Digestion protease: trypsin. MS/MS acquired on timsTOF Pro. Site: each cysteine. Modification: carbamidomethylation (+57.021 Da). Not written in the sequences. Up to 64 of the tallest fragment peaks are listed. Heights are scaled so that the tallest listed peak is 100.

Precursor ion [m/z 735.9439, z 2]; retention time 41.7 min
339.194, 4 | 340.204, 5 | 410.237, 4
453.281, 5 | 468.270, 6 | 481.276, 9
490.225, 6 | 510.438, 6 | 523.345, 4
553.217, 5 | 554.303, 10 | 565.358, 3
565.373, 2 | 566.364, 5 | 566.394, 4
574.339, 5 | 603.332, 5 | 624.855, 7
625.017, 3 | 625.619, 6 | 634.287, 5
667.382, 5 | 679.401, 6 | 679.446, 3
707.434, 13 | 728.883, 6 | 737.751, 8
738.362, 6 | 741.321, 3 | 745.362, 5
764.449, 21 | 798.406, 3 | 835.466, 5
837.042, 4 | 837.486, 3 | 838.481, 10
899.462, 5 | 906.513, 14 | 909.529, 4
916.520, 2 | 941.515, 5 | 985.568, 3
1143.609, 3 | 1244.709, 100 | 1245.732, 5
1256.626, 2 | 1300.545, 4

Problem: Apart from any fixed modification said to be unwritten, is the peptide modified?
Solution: No, nothing to report.

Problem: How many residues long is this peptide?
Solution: The peptide is 16 residues long.

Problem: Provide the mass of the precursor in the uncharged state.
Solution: 1469.873 Da, calculated as (m/z − 1.00728) × 2.

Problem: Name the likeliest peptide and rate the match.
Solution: LIPAGLAAPLPAGGPR (0.99)

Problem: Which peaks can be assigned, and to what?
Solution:
m/z 410.237: PAGLA internal
m/z 481.276: PAGLAA internal
m/z 554.303: y6
m/z 565.373: b6
m/z 574.339: y13²⁺
m/z 667.382: y7
m/z 679.401: y15²⁺
m/z 679.446: a8
m/z 707.434: b8
m/z 764.449: y8
m/z 835.466: y9
m/z 906.513: y10
m/z 1244.709: y14